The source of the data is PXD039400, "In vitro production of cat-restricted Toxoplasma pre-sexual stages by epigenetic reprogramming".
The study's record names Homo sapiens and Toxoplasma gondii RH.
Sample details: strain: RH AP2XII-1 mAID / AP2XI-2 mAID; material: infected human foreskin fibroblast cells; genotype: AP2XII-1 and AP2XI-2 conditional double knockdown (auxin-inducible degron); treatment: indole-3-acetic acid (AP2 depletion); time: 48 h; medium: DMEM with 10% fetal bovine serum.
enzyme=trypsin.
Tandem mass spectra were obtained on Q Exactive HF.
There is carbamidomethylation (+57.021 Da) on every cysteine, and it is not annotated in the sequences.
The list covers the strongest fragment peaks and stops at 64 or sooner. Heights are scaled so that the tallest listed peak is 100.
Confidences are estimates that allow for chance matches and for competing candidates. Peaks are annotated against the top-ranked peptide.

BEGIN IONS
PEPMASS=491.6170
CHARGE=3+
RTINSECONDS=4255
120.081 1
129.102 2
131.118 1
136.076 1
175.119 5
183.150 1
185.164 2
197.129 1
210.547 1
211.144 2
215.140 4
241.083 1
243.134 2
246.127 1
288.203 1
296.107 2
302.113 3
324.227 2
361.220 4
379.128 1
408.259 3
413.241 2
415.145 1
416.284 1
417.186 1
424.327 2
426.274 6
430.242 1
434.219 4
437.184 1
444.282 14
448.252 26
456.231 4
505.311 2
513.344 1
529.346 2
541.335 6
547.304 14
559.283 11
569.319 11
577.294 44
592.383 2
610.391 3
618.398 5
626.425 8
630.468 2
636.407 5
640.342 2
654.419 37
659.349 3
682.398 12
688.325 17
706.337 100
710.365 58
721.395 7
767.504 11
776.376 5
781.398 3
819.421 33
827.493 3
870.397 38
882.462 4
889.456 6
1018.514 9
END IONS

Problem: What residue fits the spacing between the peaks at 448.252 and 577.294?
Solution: The gap equals 129.042 and corresponds to glutamate (E), which has a residue mass of 129.043.

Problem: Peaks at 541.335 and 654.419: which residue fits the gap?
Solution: Here the gap is 113.084, a match for leucine or isoleucine (L/I) with its residue mass of 113.084.

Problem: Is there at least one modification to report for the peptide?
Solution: None.

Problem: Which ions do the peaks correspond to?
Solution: y6 (706.34); y5 (577.29); b6 (654.42); y7 (819.42); y4 (448.25); y6-H2O (688.33); b4 (444.28); y5-H2O (559.28); b7 (767.50); a6 (626.43); b4-H2O (426.27); b5 (541.34); b6-H2O (636.41); y1 (175.12); y3 (361.22); internal LT (215.14); internal IE (243.13); internal PLI (324.23); internal LTTP (413.24); internal PL (211.14); a4 (416.28); internal PL-CO (183.15); y4-H2O (430.24); internal LT-H2O (197.13)

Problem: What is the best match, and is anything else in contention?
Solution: KLTTPLIEESSVR
Reliability: 0.99
Also possible: -

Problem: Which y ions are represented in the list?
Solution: y1, y3, y4, y5, y6 and y7.